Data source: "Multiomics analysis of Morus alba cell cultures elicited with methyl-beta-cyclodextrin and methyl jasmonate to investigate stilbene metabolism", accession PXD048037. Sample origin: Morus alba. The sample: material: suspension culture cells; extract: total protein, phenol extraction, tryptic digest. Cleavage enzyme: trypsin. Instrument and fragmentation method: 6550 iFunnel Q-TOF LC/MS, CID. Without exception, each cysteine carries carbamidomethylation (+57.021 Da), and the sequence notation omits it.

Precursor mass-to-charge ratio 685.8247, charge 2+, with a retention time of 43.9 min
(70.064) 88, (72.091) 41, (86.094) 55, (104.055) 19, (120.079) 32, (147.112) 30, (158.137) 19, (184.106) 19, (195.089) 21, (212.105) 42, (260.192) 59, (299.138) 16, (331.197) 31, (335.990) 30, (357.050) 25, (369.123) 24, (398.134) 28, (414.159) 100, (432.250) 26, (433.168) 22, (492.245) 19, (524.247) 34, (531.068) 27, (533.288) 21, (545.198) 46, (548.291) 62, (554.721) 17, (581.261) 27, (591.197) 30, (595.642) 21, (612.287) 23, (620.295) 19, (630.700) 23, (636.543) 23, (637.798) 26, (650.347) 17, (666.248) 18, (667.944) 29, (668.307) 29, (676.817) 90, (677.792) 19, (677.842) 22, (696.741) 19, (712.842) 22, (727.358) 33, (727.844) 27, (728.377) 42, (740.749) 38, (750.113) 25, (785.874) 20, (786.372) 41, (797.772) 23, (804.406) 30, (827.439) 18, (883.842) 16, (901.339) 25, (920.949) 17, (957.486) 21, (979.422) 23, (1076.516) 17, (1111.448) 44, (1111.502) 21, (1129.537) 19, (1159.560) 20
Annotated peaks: imm(P) 70.064; imm(L/I) 86.094; imm(M) 104.055; y1 147.112; a2 184.106; b2 212.105; b3 299.138; b4 414.159; y4 432.250; y5 533.288; b5 545.198; p-H2O++ 676.817; y9 957.486; b11 1111.448; y11 1159.560
Interpretation: PNSDMVGHTGDIK, probability 0.99
Modifications: none; Monoisotopic mass: 1369.6296 Da; Precursor mass error: +3.8 ppm; Intensity explained: 33%; Bonds covered: 8 of 12; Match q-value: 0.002; Protein: 2,3-bisphosphoglycerate-independent phosphoglycerate mutase (L484_022764, W9SCE4); Observed mass: 1369.635 Da; Termini: one end was not made by the enzyme; Residues the ladder does not order: P1-N2, V6-H8, G10-D11